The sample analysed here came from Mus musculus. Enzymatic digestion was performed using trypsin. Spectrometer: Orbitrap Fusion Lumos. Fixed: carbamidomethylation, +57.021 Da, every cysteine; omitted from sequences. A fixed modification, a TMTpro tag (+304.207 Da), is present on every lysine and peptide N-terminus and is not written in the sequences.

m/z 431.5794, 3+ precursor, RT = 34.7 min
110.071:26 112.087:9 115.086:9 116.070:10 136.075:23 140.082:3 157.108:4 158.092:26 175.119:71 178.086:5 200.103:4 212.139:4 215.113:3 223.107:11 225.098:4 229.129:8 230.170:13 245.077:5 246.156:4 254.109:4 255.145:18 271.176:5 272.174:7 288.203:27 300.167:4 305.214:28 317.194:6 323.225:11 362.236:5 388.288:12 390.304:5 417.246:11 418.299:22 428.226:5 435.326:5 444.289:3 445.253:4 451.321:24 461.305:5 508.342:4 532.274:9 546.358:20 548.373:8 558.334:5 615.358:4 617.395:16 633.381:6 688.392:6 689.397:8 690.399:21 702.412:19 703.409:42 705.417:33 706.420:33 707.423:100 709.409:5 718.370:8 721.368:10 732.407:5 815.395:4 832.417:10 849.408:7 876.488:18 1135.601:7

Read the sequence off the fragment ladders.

For the precursor at m/z 431.5794 in charge state 3+, the neutral mass is 1291.716 Da.

The y series goes from the C-terminus, and its starting value is water plus a proton (19.018):
y1 175.119: +156.101 = R
y2 288.203: +113.084 = L/I
y3 417.246: +129.043 = E
y4 532.274: +115.028 = D
y ion 718.370: +186.096 = perhaps W, or S + V (order unknown)
y ion 832.417: +114.047 = N
From the final y ion to the whole peptide (MH+): 460.31 = R with the terminal +304.21

Putting the steps together: RN[gap 186.096]DELR. This is not a full sequence. L is written for L/I.

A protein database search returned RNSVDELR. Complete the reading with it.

The gap of 186.096 is SV, calculated 186.100.
Total: 1291.717 Da calculated, 1291.716 Da from the precursor.

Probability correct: 99%
Identified fragments: Imm-R-NH3 (112.087); y1-H2O (157.108); y1-NH3 (158.092); y1 (175.119); y2-NH3 (271.176); y2 (288.203); cleaved tag (305.214); y3 (417.246); y4 (532.274); b2-NH3 (558.334); y6 (718.370); y7-NH3 (815.395); y7 (832.417); b5 (876.488)